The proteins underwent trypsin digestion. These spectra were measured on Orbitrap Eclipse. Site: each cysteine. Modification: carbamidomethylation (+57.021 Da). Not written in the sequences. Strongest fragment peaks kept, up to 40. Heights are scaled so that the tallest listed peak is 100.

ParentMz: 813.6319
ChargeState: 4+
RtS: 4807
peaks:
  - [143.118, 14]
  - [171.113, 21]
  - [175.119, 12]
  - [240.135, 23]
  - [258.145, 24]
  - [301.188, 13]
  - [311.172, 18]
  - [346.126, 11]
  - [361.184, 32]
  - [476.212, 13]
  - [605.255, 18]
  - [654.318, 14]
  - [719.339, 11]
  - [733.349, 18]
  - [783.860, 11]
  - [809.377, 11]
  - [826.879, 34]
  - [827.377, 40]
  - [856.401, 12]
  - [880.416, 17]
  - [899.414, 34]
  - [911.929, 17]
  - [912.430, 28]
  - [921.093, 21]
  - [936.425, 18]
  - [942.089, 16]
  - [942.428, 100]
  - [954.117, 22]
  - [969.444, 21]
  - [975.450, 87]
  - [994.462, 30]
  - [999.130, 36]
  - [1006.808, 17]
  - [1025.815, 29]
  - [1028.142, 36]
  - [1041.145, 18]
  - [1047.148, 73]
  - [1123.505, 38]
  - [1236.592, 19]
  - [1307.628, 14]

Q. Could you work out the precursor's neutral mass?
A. Mass (neutral) 3250.498 Da, computed as (m/z − 1.00728) × 4.

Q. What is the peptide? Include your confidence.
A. LGSAVEERPDM(ox)IDGISEEALENFKEDGER
Match confidence: 99%

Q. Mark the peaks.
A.
y1+	175.12
y3+	361.18
y4+	476.21
y5+	605.26
y6+	733.35
y7+	880.42
y8+	994.46
y9+	1123.51
y10+	1236.59
y11+	1307.63
y11++	654.32
y14++	826.88
y16++	911.93
y17++	969.44
y24+++	942.09
b2+	171.11
b3+	258.15
b3-H2O+	240.14
b4-H2O+	311.17
b17-H2O++	899.41
a2+	143.12
prec-NH3++++	809.38
internal-SEE	346.13
y14++ isotope	827.38
y16++ isotope	912.43

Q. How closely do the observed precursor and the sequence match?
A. Error in ppm: +1.5 (calculated m/z 813.6307).

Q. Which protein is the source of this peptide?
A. Sec-independent protein translocase protein TATC, chloroplastic (KIW84_065969, A0A9D5AB13, Pisum sativum), residues 73 to 101.

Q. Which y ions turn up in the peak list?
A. y1, y3, y4, y5, y6, y7, y8, y9, y10, y11, y14, y16, y17 and y24.

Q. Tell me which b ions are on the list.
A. b2 and b3.